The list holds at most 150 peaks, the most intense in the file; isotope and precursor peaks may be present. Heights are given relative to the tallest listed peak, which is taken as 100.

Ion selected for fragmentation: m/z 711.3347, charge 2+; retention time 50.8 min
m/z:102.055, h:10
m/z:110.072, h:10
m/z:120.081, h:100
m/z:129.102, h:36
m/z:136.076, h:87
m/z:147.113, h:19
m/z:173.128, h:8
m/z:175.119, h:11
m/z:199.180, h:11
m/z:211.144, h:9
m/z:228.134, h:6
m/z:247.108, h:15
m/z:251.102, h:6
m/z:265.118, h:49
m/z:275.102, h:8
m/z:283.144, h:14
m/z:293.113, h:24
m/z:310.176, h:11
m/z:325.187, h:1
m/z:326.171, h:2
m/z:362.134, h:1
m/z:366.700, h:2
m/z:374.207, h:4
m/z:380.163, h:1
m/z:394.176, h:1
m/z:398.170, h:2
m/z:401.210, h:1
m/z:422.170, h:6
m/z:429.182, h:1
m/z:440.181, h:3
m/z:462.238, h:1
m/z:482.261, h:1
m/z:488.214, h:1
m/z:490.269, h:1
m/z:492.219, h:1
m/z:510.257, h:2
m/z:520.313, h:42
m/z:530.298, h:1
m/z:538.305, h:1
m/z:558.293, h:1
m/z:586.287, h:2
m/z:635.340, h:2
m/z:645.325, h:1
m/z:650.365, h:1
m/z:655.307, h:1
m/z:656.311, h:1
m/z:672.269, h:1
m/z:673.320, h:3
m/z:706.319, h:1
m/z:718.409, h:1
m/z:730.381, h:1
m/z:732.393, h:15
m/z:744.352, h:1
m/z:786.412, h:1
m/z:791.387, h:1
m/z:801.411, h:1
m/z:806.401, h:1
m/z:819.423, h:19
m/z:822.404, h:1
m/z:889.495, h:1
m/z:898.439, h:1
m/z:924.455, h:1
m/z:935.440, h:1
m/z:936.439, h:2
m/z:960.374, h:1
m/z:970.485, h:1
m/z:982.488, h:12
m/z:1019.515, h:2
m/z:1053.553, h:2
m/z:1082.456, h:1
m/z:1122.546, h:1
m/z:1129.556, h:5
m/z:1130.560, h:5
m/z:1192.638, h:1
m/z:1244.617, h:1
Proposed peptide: EYFYSPDPLYK
Assignment confidence: 0.99
Also possible: none found
Modifications: none
Precursor mass error: -0.2 ppm
Share of listed intensity explained: 81%
Backbone bonds with an ion: 8 of 10
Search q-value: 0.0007
Protein match: Secretoglobin family 1D member (LOC102180194, A0A8C2PA03)
Position in protein: 33-43
Organism: Capra hircus
Residues the ladder does not order: E1-Y2, P8-L9
Fragment annotation: 102.055 -> a(1), 120.081 -> imm. F, 129.102 -> y(1)-H2O, 136.076 -> imm. Y, 147.113 -> y(1), 211.144 -> PL internal, 251.102 -> YS internal, 265.118 -> a(2), 275.102 -> b(2)-H2O, 293.113 -> b(2), 310.176 -> y(2), 326.171 -> DPL internal, 366.700 -> y(6)++, 374.207 -> PLY internal, 380.163 -> FYS-H2O internal, 398.170 -> FYS internal, 401.210 -> y(7)-H2O++, 422.170 -> b(3)-H2O, 440.181 -> b(3), 520.313 -> y(4), 586.287 -> PDPLY internal, 635.340 -> y(5), 672.269 -> b(5)-H2O, 732.393 -> y(6), 801.411 -> y(7)-H2O, 819.423 -> y(7), 982.488 -> y(8), 1129.556 -> y(9), 1130.560 -> y(9) M+1

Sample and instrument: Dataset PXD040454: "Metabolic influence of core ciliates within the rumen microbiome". Material from Capra hircus was analysed. Experimental condition: material: rumen fluid. For digestion, trypsin was used. Instrument: Q Exactive HF.